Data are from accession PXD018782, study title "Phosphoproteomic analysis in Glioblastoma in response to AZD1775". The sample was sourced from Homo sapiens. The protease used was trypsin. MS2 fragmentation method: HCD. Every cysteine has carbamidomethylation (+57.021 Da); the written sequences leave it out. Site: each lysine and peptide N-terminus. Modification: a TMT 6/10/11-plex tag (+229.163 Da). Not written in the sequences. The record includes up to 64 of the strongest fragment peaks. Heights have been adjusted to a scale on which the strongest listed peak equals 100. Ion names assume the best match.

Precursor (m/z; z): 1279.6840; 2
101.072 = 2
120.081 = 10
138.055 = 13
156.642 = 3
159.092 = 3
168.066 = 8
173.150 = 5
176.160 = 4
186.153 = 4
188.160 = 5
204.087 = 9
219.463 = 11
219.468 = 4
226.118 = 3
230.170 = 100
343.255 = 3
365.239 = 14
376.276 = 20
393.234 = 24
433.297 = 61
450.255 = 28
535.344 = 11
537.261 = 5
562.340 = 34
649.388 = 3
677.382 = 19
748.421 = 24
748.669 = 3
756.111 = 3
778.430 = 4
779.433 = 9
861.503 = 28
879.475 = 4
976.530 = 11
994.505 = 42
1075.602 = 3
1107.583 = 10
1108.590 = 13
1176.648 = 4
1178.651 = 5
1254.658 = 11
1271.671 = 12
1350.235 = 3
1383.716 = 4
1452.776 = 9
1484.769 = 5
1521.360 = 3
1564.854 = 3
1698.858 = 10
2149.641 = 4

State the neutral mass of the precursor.
2557.353 Da, i.e. (m/z − 1.00728) × 2.

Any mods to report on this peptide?
No.

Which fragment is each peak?
immonium Q (101.072) | immonium F (120.081) | immonium W (159.092) | intact tag (230.170) | a1 (365.239) | y1 (376.276) | b1 (393.234) | y2 (433.297) | b2 (450.255) | a3 (535.344) | y3 (562.340) | a4 (649.388) | b4 (677.382) | y4 (748.421) | b5 (778.430) | y5 (861.503) | b6 (879.475) | y6 (976.530) | b7 (994.505) | y7 (1075.602) | b8 (1107.583) | b8 13C (1108.590) | y8 (1176.648) | b9 (1254.658) | y11 (1564.854)

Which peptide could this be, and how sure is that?
YGINTTDIFQTVDLWEGK
Confidence in the match: confident